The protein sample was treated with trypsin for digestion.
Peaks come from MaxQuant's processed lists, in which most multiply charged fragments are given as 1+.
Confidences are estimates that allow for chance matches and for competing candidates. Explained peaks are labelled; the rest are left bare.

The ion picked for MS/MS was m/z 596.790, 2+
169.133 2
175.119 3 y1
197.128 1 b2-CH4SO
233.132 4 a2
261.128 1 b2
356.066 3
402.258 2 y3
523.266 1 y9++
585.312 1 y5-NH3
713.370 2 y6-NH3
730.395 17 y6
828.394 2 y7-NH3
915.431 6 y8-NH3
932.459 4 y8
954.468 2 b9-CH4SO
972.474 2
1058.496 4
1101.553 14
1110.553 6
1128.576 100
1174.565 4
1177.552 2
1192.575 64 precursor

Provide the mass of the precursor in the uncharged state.
In daltons, 1191.565, from (m/z − 1.00728) × 2.

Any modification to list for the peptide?
Yes: oxidation on M1.

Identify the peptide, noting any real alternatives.
1. M[Oxidation]LSDQAEARR | high, 99%

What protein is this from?
Ribosomal protein L19 (SFRICE_022340, A0A2H1VY06, Spodoptera frugiperda), residues 154 to 163 (shared; other genes: 2).

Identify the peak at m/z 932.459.
The ion y8 accounts for m/z 932.459: the last 8 residues (SDQAEARR), charge 1+.

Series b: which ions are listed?
b2.

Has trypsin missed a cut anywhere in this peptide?
1, located after R9.